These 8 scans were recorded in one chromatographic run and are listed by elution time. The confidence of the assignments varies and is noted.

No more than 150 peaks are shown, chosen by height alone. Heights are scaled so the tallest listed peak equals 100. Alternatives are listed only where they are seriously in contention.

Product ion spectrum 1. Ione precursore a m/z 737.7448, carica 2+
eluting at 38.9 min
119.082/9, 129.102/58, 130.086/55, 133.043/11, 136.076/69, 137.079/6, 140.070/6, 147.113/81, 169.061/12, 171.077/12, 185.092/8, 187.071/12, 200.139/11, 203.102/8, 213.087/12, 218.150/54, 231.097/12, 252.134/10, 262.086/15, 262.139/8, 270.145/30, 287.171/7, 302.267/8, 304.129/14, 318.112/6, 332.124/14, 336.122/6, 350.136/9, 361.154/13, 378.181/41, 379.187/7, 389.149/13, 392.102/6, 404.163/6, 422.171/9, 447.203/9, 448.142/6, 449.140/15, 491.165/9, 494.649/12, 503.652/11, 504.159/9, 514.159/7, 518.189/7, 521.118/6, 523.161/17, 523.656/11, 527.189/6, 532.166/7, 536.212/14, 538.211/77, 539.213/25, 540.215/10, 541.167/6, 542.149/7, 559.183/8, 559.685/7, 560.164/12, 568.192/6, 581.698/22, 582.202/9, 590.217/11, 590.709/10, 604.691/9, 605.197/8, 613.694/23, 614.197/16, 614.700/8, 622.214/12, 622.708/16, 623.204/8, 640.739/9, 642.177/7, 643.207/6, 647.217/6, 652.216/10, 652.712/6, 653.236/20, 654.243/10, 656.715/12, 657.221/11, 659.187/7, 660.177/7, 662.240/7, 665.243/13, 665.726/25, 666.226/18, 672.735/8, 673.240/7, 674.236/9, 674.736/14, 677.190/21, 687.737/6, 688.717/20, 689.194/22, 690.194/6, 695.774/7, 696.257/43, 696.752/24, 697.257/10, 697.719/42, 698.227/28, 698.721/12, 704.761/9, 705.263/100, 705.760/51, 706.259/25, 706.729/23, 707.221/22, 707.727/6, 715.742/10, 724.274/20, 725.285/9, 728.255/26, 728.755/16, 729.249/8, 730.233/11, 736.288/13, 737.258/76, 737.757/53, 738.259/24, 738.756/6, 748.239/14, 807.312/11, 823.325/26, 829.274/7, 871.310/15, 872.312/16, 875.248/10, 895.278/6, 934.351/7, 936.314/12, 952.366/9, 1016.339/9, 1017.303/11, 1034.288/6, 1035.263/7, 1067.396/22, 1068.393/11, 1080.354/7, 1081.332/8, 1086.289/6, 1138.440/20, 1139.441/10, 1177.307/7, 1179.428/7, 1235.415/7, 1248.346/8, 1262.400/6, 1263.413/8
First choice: ETYGEM[Oxidation]ADC[Carbamidomethyl]C[Carbamidomethyl]AK, carrying an aluminium ion in place of three protons (+23.958 Da) at an undetermined site (0.90)
Neutral mass: 1473.475 Da
Fragment ions: y1-H2O (129.102), y1-NH3 (130.086), immonium C(cam) (133.043), immonium Y (136.076), immonium Y+i (137.079), y1 (147.113), y2-H2O (200.139), a2 (203.102), b2-H2O (213.087), y2 (218.150), b2 (231.097), y3-NH3 (361.154), y3 (378.181), y3+i (379.187), y8-H2O²⁺ (503.652), y9-H2O²⁺ (532.166), y4 (538.211), y4+i (539.213), y4+2i (540.215), y9²⁺ (541.167), y10-H2O²⁺ (613.694), y10-H2O²⁺+i (614.197), y10-H2O²⁺+2i (614.700), y10²⁺ (622.708), y5 (653.236), y5+i (654.243), y6 (724.274), y7-CH4SO (807.312), y7 (871.310), y7+i (872.312), y9 (1081.332)

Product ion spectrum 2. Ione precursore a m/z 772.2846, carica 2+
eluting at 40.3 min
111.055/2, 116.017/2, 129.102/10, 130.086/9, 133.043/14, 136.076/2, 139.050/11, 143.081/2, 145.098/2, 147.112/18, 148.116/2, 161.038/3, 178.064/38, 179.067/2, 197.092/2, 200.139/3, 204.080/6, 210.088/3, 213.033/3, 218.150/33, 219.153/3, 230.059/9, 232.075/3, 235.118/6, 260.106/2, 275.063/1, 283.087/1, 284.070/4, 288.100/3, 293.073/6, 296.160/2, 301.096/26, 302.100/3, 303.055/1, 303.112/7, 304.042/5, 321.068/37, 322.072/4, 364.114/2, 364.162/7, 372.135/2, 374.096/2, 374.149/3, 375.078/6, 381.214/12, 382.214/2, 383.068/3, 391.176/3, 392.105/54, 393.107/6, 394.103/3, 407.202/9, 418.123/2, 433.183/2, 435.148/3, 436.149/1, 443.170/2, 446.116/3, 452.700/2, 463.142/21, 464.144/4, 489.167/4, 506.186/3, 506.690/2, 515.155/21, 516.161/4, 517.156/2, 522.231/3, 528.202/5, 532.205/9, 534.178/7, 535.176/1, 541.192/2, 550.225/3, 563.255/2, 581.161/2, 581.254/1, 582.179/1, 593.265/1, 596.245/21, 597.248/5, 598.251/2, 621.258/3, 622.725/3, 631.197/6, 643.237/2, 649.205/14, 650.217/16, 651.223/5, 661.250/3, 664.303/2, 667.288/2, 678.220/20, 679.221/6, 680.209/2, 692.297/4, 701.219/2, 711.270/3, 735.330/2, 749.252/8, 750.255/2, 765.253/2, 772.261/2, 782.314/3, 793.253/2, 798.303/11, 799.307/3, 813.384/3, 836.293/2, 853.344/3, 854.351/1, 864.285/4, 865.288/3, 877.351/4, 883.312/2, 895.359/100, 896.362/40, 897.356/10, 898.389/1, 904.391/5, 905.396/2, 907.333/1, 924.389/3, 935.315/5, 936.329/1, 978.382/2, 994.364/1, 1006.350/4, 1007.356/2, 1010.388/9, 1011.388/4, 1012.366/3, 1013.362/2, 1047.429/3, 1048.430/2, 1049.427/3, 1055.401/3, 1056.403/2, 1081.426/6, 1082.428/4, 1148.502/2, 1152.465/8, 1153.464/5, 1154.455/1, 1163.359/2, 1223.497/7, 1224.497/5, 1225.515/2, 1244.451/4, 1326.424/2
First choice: C[Carbamidomethyl]C[Carbamidomethyl]AAADPHEC[Trioxidation]YAK (0.90)
Calculated monoisotopic mass: 1542.5537 Da | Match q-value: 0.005 | Neutral mass: 1542.555 Da
Fragment ions: y1-H2O (129.102), y1-NH3 (130.086), a1 (133.043), immonium Y (136.076), int(AA) (143.081), y1 (147.112), y1+i (148.116), y2-H2O (200.139), int(C[Carbamidomethyl]A-CO) (204.080), y2 (218.150), y2+i (219.153), int(C[Carbamidomethyl]A) (232.075), int(PH) (235.118), a2 (293.073), b2-H2O (303.055), int(C[Carbamidomethyl]AA) (303.112), b2 (321.068), b2+i (322.072), a3 (364.114), int(PHE) (364.162), b3-H2O (374.096), int(C[Carbamidomethyl]AAA) (374.149), y3 (381.214), y3+i (382.214), b3 (392.105), b3+i (393.107), a4 (435.148), a4+i (436.149), b4 (463.142), b4+i (464.144), a5 (506.186), int(PHEC[Trioxidation]) (515.155), int(PHEC[Trioxidation])+i (516.161), y4 (532.205), b5 (534.178), int(HEC[Trioxidation]Y) (581.161), b10²⁺ (582.179), b6-H2O (631.197), y5-H2O (643.237), b6 (649.205), y5 (661.250), int(PHEC[Trioxidation]Y) (678.220), int(PHEC[Trioxidation]Y)+i (679.221), int(PHEC[Trioxidation]YA) (749.252), int(PHEC[Trioxidation]YA)+i (750.255), y6 (798.303), y6+i (799.307), y7-H2O (877.351), b8 (883.312), y7 (895.359), y7+i (896.362), y8 (1010.388), y8+i (1011.388), b9 (1012.366), b9+i (1013.362), y9 (1081.426), y9+i (1082.428), y10 (1152.465), y10+i (1153.464), b10 (1163.359), y11 (1223.497), y11+i (1224.497), b11 (1326.424)

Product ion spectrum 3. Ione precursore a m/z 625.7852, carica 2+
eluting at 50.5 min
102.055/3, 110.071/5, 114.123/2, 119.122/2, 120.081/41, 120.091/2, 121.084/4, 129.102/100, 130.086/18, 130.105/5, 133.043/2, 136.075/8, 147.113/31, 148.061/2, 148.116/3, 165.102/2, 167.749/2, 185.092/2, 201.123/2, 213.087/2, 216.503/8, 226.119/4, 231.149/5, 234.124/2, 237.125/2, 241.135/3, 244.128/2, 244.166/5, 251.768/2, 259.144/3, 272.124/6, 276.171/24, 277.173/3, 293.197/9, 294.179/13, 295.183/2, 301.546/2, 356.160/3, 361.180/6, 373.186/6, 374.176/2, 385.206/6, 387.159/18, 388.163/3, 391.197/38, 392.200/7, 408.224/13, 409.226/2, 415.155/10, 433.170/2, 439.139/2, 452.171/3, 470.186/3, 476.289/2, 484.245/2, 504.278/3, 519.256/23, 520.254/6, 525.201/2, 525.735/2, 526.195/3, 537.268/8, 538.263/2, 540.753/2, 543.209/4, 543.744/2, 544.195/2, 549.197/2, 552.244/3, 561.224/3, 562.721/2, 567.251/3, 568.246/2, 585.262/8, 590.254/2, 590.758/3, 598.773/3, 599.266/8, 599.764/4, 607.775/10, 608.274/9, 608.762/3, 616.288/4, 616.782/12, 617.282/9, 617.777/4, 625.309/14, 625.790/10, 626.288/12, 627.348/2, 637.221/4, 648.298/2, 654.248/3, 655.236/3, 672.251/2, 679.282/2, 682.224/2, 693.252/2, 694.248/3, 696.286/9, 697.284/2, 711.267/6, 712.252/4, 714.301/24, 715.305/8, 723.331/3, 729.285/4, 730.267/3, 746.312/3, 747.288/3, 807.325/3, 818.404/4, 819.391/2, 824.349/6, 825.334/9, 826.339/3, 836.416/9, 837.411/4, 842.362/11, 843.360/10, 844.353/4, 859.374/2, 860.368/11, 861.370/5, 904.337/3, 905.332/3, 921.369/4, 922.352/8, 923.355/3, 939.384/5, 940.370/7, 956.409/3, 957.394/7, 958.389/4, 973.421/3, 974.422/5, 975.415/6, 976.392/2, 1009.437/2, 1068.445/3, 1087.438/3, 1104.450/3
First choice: FKDLGEENFK + an aluminium ion in place of three protons (+23.958 Da) (site open) (0.90)
Neutral mass: 1249.556 Da
Fragment ions: immonium E (102.055), immonium F (120.081), immonium F+i (121.084), y1-H2O (129.102), y1-NH3 (130.086), y1-H2O+i (130.105), y1 (147.113), y1+i (148.116), int(KD) (244.128), b2-NH3 (259.144), b2 (276.171), b2+i (277.173), y2 (294.179), y2+i (295.183), b3-H2O (373.186), b3-NH3 (374.176), b3 (391.197), b3+i (392.200), y3 (408.224), y3+i (409.226), int(DLGE[Cation:Al]) (439.139), b8-H2O²⁺ (470.186), a4 (476.289), b4 (504.278), y4-H2O (519.256), y4-H2O+i (520.254), y4 (537.268), y9-NH3²⁺ (543.744), y9²⁺ (552.244), prec-H2O²⁺ (616.782), prec-H2O²⁺+i (617.282), y5-H2O (672.251), b6-H2O (696.286), b6-H2O+i (697.284), b6 (714.301), b6+i (715.305), y6-H2O (729.285), y6-NH3 (730.267), y6 (747.288), b7-H2O (825.334), b7-H2O+i (826.339), y7-H2O (842.362), y7-H2O+i (843.360), y7 (860.368), y7+i (861.370), b8-H2O (939.384), b8-NH3 (940.370), b8 (957.394), b8+i (958.389), y8 (975.415), b9-NH3 (1087.438), b9 (1104.450)

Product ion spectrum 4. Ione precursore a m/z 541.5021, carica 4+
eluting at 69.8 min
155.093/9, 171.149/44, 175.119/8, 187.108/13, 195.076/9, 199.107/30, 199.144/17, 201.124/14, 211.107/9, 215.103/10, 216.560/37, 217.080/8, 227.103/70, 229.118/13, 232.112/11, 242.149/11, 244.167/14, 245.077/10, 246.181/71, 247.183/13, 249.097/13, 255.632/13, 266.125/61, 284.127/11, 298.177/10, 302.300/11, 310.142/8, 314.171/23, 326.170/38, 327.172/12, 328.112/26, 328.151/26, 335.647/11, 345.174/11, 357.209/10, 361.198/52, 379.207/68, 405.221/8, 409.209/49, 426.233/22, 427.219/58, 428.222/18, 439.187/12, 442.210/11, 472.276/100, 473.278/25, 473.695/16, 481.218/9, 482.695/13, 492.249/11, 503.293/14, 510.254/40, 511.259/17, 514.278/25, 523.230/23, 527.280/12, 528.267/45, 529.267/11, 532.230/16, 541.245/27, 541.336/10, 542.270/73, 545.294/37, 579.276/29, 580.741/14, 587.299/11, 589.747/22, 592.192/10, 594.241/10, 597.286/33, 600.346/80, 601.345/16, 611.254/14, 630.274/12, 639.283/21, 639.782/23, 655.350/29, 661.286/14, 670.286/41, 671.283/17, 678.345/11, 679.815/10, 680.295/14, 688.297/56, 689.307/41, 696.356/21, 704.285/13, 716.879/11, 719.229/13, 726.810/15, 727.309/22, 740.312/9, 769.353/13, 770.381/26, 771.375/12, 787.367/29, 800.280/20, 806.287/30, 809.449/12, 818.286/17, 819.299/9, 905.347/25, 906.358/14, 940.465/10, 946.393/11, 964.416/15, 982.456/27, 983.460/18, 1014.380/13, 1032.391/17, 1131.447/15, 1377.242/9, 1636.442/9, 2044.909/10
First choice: TPEVTC[Carbamidomethyl]VVVDVSHEDPEVK with an aluminium ion in place of three protons (+23.958 Da); the site is not settled (0.90)
Neutral mass: 2161.979 Da
Fragment ions: b2 (199.107), y2 (246.181), y2+i (247.183), b3-H2O (310.142), int(VVD) (314.171), int(PEV) (326.170), int(PEV)+i (327.172), b3 (328.151), y3-H2O (357.209), b4-H2O (409.209), b4 (427.219), b4+i (428.222), y7²⁺ (439.187), y4 (472.276), y4+i (473.278), y8-H2O²⁺ (473.695), b5-H2O (510.254), b5-H2O+i (511.259), y9-H2O²⁺ (523.230), b5 (528.267), b5+i (529.267), y9²⁺ (532.230), y10-H2O²⁺ (580.741), y10²⁺ (589.747), y5-NH3 (594.241), y11-H2O²⁺ (630.274), y11²⁺ (639.283), y11²⁺+i (639.782), b6-H2O (670.286), y12-H2O²⁺ (679.815), b6 (688.297), b6+i (689.307), b7-H2O (769.353), b7 (787.367), y8-H2O (946.393), y18-NH3 (2044.909)

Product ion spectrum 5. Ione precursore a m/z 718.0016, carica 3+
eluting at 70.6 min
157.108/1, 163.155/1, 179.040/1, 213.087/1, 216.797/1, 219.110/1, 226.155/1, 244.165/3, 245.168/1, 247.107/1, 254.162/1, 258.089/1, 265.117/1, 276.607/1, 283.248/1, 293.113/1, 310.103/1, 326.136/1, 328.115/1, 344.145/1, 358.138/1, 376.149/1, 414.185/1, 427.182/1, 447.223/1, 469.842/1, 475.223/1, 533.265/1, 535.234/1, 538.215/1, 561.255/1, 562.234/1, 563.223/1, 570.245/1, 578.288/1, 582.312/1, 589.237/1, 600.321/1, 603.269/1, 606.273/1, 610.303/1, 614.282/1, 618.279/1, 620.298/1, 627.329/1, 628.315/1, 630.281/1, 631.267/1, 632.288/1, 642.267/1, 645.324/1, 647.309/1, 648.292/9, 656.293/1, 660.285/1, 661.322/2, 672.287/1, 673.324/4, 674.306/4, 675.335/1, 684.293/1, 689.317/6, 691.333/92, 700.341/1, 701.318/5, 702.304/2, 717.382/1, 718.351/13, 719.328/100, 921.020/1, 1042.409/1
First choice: no peptide assigned
Neutral mass: 2150.983 Da

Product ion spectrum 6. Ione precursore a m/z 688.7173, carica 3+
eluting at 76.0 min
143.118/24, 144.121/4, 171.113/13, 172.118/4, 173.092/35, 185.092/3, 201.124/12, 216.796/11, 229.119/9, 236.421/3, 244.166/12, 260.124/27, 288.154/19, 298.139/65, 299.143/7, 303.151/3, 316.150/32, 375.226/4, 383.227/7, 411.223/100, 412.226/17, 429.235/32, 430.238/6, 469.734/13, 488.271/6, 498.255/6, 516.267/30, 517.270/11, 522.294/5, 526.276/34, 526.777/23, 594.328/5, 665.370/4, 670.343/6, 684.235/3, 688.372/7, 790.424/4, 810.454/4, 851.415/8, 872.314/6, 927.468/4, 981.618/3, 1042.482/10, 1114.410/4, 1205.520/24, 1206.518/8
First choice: VTLSSSKNLKPSSETKTQK with an M+1 precursor (0.45)
Neutral mass: 2063.130 Da (M+1 peak)
Fragment ions: b2 (201.124), int(LSS) (288.154), b4-H2O (383.227), y7²⁺ (411.223), b5 (488.271), b13²⁺ (665.370)

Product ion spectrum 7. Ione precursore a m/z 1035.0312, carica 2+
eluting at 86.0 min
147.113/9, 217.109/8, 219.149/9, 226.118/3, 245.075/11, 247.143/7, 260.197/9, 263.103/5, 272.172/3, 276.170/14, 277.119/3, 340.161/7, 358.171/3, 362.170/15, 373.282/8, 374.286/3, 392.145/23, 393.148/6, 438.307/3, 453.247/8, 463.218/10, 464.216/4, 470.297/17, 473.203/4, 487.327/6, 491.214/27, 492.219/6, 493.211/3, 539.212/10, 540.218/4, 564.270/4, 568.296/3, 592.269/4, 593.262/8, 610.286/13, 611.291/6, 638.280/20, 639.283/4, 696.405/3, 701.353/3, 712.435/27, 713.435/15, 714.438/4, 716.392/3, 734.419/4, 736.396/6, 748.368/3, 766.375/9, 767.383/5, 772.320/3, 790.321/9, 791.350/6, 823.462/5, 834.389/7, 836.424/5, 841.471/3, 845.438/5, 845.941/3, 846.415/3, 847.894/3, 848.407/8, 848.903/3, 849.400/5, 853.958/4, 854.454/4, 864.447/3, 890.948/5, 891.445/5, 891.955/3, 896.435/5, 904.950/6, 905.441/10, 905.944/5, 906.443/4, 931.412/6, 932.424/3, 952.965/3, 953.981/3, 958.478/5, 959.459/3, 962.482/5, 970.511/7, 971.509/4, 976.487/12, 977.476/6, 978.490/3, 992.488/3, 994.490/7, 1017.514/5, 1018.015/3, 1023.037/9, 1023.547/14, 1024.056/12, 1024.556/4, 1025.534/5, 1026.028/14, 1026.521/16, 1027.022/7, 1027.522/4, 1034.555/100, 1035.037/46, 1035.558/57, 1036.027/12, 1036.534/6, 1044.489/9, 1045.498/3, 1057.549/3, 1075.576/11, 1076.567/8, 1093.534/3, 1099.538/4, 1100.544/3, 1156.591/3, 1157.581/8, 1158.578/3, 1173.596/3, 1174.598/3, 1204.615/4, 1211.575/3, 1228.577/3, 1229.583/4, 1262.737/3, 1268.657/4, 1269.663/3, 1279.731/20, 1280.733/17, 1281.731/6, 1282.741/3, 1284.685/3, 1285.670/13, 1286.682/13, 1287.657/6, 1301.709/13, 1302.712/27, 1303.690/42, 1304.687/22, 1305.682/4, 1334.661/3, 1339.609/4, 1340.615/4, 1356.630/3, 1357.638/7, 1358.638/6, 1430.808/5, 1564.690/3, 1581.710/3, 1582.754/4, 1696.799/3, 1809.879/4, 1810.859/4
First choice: VFDEFKPLVEEPQNLIK + an aluminium ion in place of three protons (+23.958 Da) (site open) (0.90)
Neutral mass: 2068.048 Da
Fragment ions: y1 (147.113), a2 (219.149), int(PQ) (226.118), int(DE) (245.075), b2 (247.143), y2 (260.197), int(FD) (263.103), int(FK) (276.170), int(EF) (277.119), int(PQN) (340.161), b3 (362.170), y3 (373.282), y3+i (374.286), int(FDE) (392.145), int(FDE)+i (393.148), int(KPLV) (438.307), int(PQNL) (453.247), a4 (463.218), y4-NH3 (470.297), b4-H2O (473.203), y4 (487.327), b4 (491.214), b4+i (492.219), int(FDEF) (539.212), int(FDEF)+i (540.218), a5 (610.286), a5+i (611.291), b5 (638.280), b5+i (639.283), y6 (712.435), y6+i (713.435), y6+2i (714.438), y12²⁺ (716.392), b6-H2O (748.368), b6 (766.375), b6+i (767.383), y7-H2O (823.462), y7 (841.471), y14-H2O²⁺ (845.438), y14-H2O²⁺+i (845.941), b7-NH3 (846.415), b15-H2O²⁺ (896.435), b15²⁺ (905.441), b15²⁺+i (905.944), b15²⁺+2i (906.443), b16-H2O²⁺ (952.965), y8-H2O (976.487), y8 (994.490), prec-H2O²⁺ (1026.028), prec-H2O²⁺+i (1026.521), prec-H2O²⁺+2i (1027.022), prec-H2O²⁺+3i (1027.522), prec²⁺ (1035.037), b9 (1075.576), y9 (1093.534), b10-NH3 (1211.575), b10 (1228.577), b10+i (1229.583), y11-H2O (1285.670), y11-NH3 (1286.682), y11 (1303.690), y11+i (1304.687), y11+2i (1305.682), b11-H2O (1339.609), b11-H2O+i (1340.615), b11 (1357.638), b11+i (1358.638), b13 (1582.754), b14 (1696.799), b15 (1809.879)

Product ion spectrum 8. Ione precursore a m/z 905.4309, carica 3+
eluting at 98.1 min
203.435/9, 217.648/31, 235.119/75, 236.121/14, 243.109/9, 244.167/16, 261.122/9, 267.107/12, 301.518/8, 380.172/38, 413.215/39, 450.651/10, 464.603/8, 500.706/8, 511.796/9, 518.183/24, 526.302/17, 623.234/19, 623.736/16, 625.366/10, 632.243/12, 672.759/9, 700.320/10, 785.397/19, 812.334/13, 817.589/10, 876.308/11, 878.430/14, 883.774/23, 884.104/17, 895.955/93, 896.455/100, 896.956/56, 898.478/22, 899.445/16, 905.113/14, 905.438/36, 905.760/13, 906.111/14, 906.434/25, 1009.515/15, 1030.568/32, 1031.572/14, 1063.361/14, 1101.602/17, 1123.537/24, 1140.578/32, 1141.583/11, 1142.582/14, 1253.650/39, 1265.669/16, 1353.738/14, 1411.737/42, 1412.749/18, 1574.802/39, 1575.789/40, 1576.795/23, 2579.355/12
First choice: RM[Oxidation]PC[Carbamidomethyl]AEDYLSVVLNQLC[Carbamidomethyl]VLHEK with an aluminium ion in place of three protons (+23.958 Da); the site is not settled (0.35)
Neutral mass: 2713.271 Da
Fragment ions: y3 (413.215), b7²⁺ (450.651), y4 (526.302), b10-H2O²⁺ (623.234), b10-H2O²⁺+i (623.736), y5 (625.366), b10²⁺ (632.243), b11-H2O²⁺ (672.759), y6 (785.397), y7 (898.478), y8-NH3 (1009.515), b8 (1063.361), y9-NH3 (1123.537), y9 (1140.578), y9+i (1141.583), y9+2i (1142.582), y10 (1253.650)

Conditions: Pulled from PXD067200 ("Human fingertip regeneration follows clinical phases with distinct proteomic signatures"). The sample is from Homo sapiens. Recorded for this sample: material: wound fluid; clinical group: fingertip amputation wound; treatment: silicone finger cap. Enzymatic digestion was performed using trypsin. The instrument in this experiment was Q Exactive HF.